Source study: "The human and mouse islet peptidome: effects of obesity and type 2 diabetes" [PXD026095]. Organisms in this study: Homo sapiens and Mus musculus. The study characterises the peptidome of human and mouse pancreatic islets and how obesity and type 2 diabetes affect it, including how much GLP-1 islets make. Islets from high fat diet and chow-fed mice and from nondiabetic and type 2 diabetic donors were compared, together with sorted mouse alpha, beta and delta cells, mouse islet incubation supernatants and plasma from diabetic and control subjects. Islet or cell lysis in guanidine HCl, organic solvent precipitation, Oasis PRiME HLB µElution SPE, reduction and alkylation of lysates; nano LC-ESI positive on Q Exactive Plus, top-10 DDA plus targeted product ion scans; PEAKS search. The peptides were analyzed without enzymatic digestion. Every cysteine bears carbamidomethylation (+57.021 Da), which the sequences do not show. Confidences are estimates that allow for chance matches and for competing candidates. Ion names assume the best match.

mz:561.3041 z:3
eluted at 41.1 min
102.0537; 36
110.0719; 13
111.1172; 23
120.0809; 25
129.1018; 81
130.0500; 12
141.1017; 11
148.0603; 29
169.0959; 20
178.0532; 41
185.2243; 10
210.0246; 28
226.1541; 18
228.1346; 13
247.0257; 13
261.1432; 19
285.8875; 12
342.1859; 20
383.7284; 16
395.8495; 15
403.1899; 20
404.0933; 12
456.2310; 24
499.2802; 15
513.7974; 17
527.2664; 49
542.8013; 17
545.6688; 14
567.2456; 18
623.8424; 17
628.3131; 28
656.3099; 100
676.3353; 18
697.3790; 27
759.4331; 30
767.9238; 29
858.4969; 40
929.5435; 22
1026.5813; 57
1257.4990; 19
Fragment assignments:
y1 148.0603
y2 261.1432
y6 759.4331
y7 858.4969
y8 929.5435
y9 1026.5813
y9++ 513.7974
b3 342.1859
b4 456.2310
b5 527.2664
b6 656.3099
b14++ 767.9238
y1-H2O 130.0500
y13-H2O++ 697.3790
a6 628.3131
internal-PA-CO 141.1017
internal-PA 169.0959
internal-VQ 228.1346
immonium E 102.0537
Leading candidate: RNANAEPAVQRTLLE
Probability: 99%
Competing matches: -
Error: -0.2 ppm
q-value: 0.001
Protein's organism: Homo sapiens
Measured neutral mass: 1680.890 Da
Residues whose order the peaks leave open: R1-A3, Q10-L13